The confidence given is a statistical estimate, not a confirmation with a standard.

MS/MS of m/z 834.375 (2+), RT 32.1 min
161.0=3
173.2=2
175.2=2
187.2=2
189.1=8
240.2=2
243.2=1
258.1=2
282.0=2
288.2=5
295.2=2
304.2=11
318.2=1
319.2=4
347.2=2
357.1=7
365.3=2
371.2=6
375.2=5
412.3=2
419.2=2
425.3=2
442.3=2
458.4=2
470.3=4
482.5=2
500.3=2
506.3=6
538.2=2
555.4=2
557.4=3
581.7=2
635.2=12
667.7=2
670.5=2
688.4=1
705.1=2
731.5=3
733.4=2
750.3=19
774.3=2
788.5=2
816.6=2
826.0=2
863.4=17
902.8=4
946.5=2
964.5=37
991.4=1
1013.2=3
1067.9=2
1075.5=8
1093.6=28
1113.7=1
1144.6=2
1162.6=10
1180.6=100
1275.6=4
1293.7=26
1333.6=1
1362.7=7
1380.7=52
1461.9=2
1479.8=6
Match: GMVSLSETLDESDER
Est. probability: 99%
Also possible: none
Chemical formula: C66H110N18O30S; Share of listed intensity explained: 84%; Backbone bonds with an ion: 13 of 14; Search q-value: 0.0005; Order not shown by the fragments: G1-M2
Marked peaks: a2+ (161.0); y1+ (175.2); b2+ (189.1); b3+ (288.2); y2+ (304.2); b4-H2O+ (357.1); b4+ (375.2); y3+ (419.2); b5-H2O+ (470.3); y4+ (506.3); b6-H2O+ (557.4); y5+ (635.2); y13-H2O++ (731.5); y6+ (750.3); y7+ (863.4); y8-H2O+ (946.5); y8+ (964.5); y9-H2O+ (1075.5); y9+ (1093.6); b11-H2O+ (1144.6); b11+ (1162.6); y10+ (1180.6); y11-H2O+ (1275.6); y11+ (1293.7); y12-H2O+ (1362.7); y12+ (1380.7); y13+ (1479.8)

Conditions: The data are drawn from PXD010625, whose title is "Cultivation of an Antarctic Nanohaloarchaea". Recorded for this sample: run type: fraction series; organism: Candidatus Nanohaloarchaeum antarcticus with Halorubrum lacusprofundi (enrichment co-culture); material: cells (whole cell protein extract); extract: SDS-PAGE gel slice, in-gel trypsin digest; fraction: gel slice 175-315 kDa. Proteolytic enzyme: trypsin. The spectra were recorded on Orbitrap Fusion Lumos. Fragments were measured at unit resolution, so match them within 0.5 m/z.